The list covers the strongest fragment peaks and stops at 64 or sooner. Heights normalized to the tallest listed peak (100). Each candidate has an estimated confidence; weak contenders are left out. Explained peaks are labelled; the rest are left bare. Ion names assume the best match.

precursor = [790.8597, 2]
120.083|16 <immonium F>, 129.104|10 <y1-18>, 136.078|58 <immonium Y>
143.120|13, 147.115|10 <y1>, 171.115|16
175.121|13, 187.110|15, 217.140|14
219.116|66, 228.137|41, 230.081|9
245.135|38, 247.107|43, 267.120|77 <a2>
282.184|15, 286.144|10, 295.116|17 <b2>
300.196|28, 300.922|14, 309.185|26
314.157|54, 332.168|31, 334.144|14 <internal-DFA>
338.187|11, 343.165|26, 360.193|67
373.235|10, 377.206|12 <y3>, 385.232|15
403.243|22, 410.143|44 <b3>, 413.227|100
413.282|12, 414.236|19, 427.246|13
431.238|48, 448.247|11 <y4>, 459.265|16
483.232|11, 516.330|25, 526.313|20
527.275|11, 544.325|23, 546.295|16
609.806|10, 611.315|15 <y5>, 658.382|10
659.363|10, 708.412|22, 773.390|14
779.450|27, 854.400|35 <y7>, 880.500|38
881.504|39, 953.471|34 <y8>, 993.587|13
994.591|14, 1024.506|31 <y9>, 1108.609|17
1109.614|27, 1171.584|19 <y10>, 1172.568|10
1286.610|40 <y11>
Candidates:
  YMDFAVNEYATEK | 99%
Modifications: none; Monoisotopic mass: 1579.6865 Da; Precursor mass error: +11.6 ppm; Backbone bonds with an ion: 9 of 12
Another precursor seems to contribute: VADGQDLTAGSIIYR/2 at m/z 789.92, with b2 171.115, y1 175.121, b3 286.144, y2 338.187, b4 343.165, y6 708.412, y7 779.450, y8 880.500, y9 993.587, y10 1108.609

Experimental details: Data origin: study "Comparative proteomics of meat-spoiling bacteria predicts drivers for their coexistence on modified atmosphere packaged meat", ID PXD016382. The sample: material: bacterial cells; medium: meat simulation medium; time: exponential growth phase. The protease used was trypsin. Fragmentation was carried out by HCD, with Q Exactive HF-X as the instrument.